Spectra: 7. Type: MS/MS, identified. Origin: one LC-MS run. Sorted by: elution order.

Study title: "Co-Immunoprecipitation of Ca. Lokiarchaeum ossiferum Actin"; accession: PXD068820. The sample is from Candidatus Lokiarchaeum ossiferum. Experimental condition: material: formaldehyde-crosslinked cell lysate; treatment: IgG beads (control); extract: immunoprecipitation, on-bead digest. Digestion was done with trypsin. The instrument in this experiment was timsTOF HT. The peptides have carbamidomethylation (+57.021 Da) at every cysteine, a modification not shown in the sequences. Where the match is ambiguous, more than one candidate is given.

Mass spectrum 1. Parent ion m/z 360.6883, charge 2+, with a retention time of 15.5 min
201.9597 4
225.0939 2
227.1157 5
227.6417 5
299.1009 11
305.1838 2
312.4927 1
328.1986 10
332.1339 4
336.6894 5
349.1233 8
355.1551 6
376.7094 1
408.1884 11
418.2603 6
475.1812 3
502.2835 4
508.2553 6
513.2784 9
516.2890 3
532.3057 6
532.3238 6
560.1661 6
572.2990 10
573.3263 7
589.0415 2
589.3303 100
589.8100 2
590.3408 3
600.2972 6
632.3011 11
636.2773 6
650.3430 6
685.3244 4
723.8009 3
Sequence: MGNISAK
Assignment confidence: 0.95
Modified residues: none
From protein: Uncharacterized protein (NEF87_004556, A0ABY6I0C3)
Protein positions: 141-147
Residues whose order the peaks leave open: S5-K7
Fragment ions: 305.18 -> y3+, 418.26 -> y4+, 532.31 -> y5+, 589.33 -> y6+, 572.30 -> y6-NH3+

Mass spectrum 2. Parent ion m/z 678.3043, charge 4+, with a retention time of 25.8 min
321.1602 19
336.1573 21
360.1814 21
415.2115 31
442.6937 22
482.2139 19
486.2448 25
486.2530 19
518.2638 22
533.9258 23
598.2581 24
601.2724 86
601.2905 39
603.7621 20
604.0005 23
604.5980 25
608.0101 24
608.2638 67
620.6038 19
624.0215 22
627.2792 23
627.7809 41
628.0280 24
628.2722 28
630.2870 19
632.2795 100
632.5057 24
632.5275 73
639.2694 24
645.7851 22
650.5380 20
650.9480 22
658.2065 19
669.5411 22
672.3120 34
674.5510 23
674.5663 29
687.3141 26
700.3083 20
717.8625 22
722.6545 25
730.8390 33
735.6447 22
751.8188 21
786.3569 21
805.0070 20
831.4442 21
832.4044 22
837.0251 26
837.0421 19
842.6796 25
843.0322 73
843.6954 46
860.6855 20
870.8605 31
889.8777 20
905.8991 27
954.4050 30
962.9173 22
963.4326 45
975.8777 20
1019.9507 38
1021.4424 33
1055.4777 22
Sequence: LAPHEPVSSYQHNYGEDNADAHMK
Assignment confidence: 0.90
Modified residues: none
From protein: YjbQ family protein (NEF87_004975, A0ABY6HYV9)
Protein positions: 70-93
Residues whose order the peaks leave open: L1-A2, H4-S8, Y10-N13, Y14-D17, H22-K24
Fragment ions: 415.21 -> y3+, 486.25 -> y4+, 601.27 -> y5+, 672.31 -> y6+, 786.36 -> y7+, 598.26 -> y15+++, 608.01 -> y21++++, 842.68 -> y22+++, 831.44 -> b8+, 730.84 -> b13++, 962.92 -> b17++, 1019.95 -> b18++, 1055.48 -> b19++, 954.41 -> b17-NH3++, 608.26 -> y21++++ isotope

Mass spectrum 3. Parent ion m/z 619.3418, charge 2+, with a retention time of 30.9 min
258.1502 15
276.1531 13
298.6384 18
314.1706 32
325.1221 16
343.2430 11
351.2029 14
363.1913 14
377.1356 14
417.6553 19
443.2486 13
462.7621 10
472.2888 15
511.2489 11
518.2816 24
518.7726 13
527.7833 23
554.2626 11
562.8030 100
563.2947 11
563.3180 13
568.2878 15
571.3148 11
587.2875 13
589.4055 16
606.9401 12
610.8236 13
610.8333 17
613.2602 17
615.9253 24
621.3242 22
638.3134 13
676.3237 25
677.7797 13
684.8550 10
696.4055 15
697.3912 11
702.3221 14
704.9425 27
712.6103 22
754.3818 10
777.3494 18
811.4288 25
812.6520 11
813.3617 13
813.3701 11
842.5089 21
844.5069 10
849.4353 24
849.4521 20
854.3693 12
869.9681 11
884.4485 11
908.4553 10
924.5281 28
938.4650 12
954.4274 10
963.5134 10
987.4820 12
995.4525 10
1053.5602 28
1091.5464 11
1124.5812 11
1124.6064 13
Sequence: IAEIDHAVLEK
Assignment confidence: 0.99
Modified residues: none
From protein: Acetyl-coenzyme A synthetase (NEF87_003461, A0ABY6HX68)
Protein positions: 332-342
Residues whose order the peaks leave open: H6-V8, E10-K11
Fragment ions: 276.15 -> y2+, 696.41 -> y6+, 811.43 -> y7+, 924.53 -> y8+, 462.76 -> y8++, 1053.56 -> y9+, 1124.61 -> y10+, 562.80 -> y10++, 314.17 -> b3+, 849.45 -> b8+, 518.28 -> y9-H2O++, 518.77 -> y9-NH3++, 610.83 -> p-NH3++

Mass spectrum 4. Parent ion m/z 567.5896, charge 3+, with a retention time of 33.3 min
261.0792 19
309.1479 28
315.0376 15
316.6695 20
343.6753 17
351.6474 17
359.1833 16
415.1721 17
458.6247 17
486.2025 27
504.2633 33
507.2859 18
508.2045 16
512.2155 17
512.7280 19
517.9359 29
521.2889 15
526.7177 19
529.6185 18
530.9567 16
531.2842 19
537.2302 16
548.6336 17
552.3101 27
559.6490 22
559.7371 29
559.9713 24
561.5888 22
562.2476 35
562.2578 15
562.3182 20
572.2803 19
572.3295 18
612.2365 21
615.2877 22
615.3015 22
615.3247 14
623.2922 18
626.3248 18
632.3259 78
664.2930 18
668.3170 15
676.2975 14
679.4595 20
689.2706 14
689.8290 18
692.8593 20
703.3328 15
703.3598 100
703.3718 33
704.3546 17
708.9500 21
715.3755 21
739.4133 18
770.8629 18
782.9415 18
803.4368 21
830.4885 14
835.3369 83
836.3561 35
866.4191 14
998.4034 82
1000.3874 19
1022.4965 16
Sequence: NHYFTGDYAQIDEK
Assignment confidence: 0.90
Modified residues: none
From protein: Acetate--CoA ligase (NEF87_005086, A0ABY6HZQ2)
Protein positions: 515-528
Residues whose order the peaks leave open: N1-Y3, T5-D7, I11-K14
Fragment ions: 504.26 -> y4+, 632.33 -> y5+, 316.67 -> y5++, 703.36 -> y6+, 866.42 -> y7+, 415.17 -> b3+, 562.25 -> b4+, 835.34 -> b7+, 998.40 -> b8+, 615.30 -> y5-NH3+, 343.68 -> y6-NH3++, 351.65 -> b6-H2O++, 526.72 -> b9-NH3++, 561.59 -> p-H2O+++

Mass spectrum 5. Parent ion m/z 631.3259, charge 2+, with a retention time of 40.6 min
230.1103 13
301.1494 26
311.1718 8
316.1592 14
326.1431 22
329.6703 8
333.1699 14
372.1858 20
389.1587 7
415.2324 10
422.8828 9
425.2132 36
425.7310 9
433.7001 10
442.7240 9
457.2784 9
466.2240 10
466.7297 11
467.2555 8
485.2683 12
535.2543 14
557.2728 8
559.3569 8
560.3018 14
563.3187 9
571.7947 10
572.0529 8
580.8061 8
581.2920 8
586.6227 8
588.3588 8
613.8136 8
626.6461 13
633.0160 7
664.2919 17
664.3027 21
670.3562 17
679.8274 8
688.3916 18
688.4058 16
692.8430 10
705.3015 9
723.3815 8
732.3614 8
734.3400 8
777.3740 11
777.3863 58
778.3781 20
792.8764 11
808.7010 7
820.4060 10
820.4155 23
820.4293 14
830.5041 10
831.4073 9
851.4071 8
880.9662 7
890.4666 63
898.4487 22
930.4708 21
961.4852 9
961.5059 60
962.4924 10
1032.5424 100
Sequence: TQAALLEAMGEK
Assignment confidence: 0.99
Modified residues: none
From protein: MoxR family ATPase (NEF87_004460, A0ABY6HXC1)
Protein positions: 124-135
Residues whose order the peaks leave open: A8-K12
Fragment ions: 535.25 -> y5+, 664.29 -> y6+, 777.39 -> y7+, 890.47 -> y8+, 961.51 -> y9+, 1032.54 -> y10+, 580.81 -> y11++, 230.11 -> b2+, 301.15 -> b3+, 372.19 -> b4+, 485.27 -> b5+, 571.79 -> y11-H2O++, 467.26 -> b5-H2O+, 457.28 -> a5+

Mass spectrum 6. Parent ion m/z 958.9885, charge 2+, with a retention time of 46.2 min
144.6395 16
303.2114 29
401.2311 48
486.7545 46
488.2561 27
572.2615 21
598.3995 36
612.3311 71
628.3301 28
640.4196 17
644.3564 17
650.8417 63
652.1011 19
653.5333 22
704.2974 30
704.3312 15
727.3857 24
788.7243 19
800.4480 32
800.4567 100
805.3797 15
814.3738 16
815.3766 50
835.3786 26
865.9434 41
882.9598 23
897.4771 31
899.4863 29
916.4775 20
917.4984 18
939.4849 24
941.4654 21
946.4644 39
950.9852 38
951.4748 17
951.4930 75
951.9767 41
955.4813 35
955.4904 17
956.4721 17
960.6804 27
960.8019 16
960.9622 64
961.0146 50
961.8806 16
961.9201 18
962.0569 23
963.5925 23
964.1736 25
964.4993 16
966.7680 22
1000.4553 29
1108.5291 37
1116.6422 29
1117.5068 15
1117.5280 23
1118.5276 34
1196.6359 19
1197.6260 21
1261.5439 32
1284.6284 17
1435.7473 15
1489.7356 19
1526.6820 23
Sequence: SVMGLESQIGDCIVRPR
Assignment confidence: 0.90
Modified residues: only the fixed ones
From protein: FAD-binding PCMH-type domain-containing protein (NEF87_004856, A0ABY6I174)
Protein positions: 37-53
Residues whose order the peaks leave open: S1-V2, M3-L5, Q8-I9, G10-D11, I13-R17
Fragment ions: 640.42 -> y5+, 800.46 -> y6+, 486.75 -> y8++, 650.84 -> y11++, 865.94 -> y15++, 488.26 -> b5+, 704.33 -> b7+, 1117.53 -> b11+, 897.48 -> y7-H2O+, 955.48 -> y8-NH3+, 1196.64 -> y10-NH3+, 814.37 -> b8-H2O+, 815.38 -> b8-NH3+

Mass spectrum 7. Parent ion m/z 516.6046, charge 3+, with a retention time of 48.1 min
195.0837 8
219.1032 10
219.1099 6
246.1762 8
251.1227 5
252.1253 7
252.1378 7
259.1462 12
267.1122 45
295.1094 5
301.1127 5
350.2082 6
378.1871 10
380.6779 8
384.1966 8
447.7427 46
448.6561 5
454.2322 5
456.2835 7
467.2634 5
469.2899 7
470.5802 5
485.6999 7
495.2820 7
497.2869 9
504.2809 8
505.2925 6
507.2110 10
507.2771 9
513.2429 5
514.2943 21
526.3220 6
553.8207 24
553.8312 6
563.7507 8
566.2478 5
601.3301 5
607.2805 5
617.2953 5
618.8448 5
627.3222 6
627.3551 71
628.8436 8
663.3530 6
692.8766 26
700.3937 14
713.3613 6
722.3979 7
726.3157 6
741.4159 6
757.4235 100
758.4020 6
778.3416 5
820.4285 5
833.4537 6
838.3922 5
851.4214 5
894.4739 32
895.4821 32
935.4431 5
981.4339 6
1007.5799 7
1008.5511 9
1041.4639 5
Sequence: YMFVIHGSVPELR
Assignment confidence: 0.99
Modified residues: none
From protein: Uncharacterized protein (NEF87_002058, A0ABY6HQJ0)
Protein positions: 167-179
Residues whose order the peaks leave open: P10-R13
Fragment ions: 514.29 -> y4+, 700.39 -> y6+, 757.42 -> y7+, 894.47 -> y8+, 447.74 -> y8++, 1007.58 -> y9+, 504.28 -> y9++, 553.82 -> y10++, 627.36 -> y11++, 692.88 -> y12++, 295.11 -> b2+, 935.44 -> b8+, 495.28 -> y9-H2O++, 618.84 -> y11-NH3++, 267.11 -> a2+, 378.19 -> MFV internal, 497.29 -> FVIH internal, 895.48 -> y8+ isotope